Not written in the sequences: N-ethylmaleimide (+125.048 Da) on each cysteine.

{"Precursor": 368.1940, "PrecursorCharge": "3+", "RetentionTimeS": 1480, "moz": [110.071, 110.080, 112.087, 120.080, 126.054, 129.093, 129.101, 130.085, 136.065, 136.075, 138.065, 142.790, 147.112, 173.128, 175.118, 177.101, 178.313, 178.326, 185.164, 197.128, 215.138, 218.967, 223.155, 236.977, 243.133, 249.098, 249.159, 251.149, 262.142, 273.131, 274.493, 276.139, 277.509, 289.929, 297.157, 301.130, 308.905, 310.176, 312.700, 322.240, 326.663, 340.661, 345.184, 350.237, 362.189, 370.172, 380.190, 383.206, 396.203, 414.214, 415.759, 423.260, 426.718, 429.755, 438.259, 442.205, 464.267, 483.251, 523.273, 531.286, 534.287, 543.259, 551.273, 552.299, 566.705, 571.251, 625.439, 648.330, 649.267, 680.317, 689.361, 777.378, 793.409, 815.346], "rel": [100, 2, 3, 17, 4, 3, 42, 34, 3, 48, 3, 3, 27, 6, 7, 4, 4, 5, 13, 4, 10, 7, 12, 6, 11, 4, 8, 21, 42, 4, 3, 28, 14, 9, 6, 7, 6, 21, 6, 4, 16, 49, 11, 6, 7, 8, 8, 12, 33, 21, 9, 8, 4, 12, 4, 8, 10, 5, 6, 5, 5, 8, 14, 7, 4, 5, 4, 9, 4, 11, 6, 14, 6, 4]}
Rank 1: HLYHELYK (99%)
PTMs: none; Elemental formula: C53H75N13O13; Calculated monoisotopic mass: 1101.5607 Da; Mass error: -0.5 ppm; Bond coverage: 7 of 7
Ion assignments:
y1	147.112
y2	310.176
y3	423.260
y4	552.299
y5	689.361
y5²⁺	345.184
y6²⁺	426.718
y7²⁺	483.251
b2	251.149
b3	414.214
b4	551.273
b4²⁺	276.139
b5	680.317
b5²⁺	340.661
b6	793.409
y1-H2O	129.101
y1-NH3	130.085
y4-H2O	534.287
b3-H2O	396.203
a2	223.155
a4	523.273
p-H2O³⁺	362.189
int EL-CO	215.138
int EL	243.133
int YH	301.130
int HEL	380.190
int LYHE	543.259
Imm-H	110.071
Imm-Y	136.075

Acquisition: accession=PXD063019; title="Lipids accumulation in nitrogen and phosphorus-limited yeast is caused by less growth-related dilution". Species in the dataset: Yarrowia lipolytica and Rhodotorula toruloides. Protease: trypsin. The technique used to fragment the peptides was HCD.